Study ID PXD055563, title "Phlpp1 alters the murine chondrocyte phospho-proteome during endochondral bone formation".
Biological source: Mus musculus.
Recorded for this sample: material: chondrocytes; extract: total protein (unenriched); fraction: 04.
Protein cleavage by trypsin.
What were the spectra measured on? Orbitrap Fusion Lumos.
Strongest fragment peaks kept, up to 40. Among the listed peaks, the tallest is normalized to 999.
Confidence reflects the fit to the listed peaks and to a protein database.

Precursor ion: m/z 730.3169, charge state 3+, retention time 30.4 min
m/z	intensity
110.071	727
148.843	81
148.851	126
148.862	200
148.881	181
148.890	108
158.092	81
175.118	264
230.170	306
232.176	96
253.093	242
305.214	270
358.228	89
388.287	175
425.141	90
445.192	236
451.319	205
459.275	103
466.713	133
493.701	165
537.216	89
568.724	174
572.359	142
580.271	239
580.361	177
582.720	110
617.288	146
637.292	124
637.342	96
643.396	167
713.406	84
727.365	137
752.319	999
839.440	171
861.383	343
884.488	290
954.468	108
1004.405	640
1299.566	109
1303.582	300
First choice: [TMTpro]-C[Carbamidomethyl]DGDHDC[Carbamidomethyl]ADGSDEK[TMTpro] (99%)
Modified residues: a TMTpro tag on the N-terminus, carbamidomethylation on C1, carbamidomethylation on C7 and a TMTpro tag on K14; Elemental formula: C73[13C]14H135N21[15N]4O36S2; Explained intensity: 53%; Backbone bonds with an ion: 10 of 13; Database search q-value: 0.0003; Species: Mus musculus
Annotated peaks:
* 752.32 = b4
* 110.07 = Imm-H
* 1004.41 = b6
* 305.21 = intact tag
* 253.09 = int(DH)
* 580.27 = b2
* 445.19 = b5++
* 451.32 = y1
* 580.36 = y2
* 839.44 = y5
* 493.70 = b6-H2O++
* 637.29 = b3
* 582.72 = b7++
* 954.47 = y6
* 425.14 = int(DGDH)